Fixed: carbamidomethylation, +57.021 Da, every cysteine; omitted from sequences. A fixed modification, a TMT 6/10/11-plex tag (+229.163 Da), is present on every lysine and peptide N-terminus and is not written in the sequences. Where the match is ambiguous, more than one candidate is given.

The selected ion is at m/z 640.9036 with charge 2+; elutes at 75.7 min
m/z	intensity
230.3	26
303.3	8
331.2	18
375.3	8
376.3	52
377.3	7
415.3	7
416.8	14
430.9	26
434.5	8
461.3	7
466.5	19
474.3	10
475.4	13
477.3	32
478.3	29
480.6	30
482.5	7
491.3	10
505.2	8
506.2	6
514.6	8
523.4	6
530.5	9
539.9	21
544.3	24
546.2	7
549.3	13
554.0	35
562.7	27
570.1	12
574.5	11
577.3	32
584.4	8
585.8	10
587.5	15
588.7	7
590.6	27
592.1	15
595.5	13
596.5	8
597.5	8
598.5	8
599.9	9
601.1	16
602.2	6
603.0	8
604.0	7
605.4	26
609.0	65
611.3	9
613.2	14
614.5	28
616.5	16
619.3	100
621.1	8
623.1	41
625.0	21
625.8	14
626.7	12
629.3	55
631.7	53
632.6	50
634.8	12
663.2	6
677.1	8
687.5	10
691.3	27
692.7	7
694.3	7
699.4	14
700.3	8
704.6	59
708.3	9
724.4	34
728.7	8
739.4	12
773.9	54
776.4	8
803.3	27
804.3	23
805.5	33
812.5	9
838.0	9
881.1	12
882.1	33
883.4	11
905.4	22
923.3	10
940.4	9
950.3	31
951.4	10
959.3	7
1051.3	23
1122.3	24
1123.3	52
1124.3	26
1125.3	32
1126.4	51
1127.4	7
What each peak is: 376.3 -> y1+ +K, 477.3 -> y2+ +T, 704.6 -> y4+ +NL, 803.3 -> y5+ +V, 950.3 -> y6+ +F, 331.2 -> b1+ +T, 577.3 -> b3+ +FV, 691.3 -> b4+ +N, 905.4 -> b6+ +LT, 687.5 -> y4-NH3+, 461.3 -> b2-NH3+, 303.3 -> a1+, 549.3 -> a3+, 776.4 -> a5+, 631.7 -> p-H2O++, 377.3 -> y1+ isotope, 951.4 -> y6+ isotope
ID: TFVNLTK
ID confidence: confident, 99%
Runners-up: none in contention
Modifications: only the fixed ones
Calculated monoisotopic mass: 1279.7906 Da
Bond coverage: 6 of 6
Protein match: Zinc finger protein 574 (ZNF574, Q6ZN55)
Position in protein: 399-405
Residues the ladder does not order: none

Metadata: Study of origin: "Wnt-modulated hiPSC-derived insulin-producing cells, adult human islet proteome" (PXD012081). Sample from Homo sapiens. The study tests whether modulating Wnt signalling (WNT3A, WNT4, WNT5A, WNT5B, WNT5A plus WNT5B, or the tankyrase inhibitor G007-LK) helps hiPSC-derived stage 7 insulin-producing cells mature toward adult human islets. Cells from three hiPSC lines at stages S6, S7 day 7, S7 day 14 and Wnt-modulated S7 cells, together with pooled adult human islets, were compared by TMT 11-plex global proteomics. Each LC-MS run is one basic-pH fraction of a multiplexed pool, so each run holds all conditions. Experimental condition: run type: fraction series; material: hiPSC-derived pancreatic endocrine cells and adult pancreatic islets (mixed in TMT pool); extract: basic pH reversed-phase peptide fraction. The protein sample was treated with trypsin for digestion. Fragmentation: CID; instrument: Orbitrap Fusion. Expect fragment mass errors of up to 0.5 m/z.